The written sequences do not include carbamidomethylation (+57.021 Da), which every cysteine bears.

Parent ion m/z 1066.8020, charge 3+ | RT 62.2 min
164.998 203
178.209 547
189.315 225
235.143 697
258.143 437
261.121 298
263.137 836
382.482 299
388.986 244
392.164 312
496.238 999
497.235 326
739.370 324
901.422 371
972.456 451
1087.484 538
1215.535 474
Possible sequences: {"VYYPAPYMTNDNLDYYQDAYEIGYEK": "possible"}
Marked peaks: a2 (235.143), y2-H2O (258.143), internal YP (261.121), b2 (263.137), y4 (496.238), y7 (901.422), y8 (972.456), y9 (1087.484), y10 (1215.535)

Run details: The sample was sourced from Mycolicibacterium smegmatis. Digestion of the proteins employed trypsin. For these measurements the instrument was Orbitrap Fusion Lumos and fragmentation was done by HCD.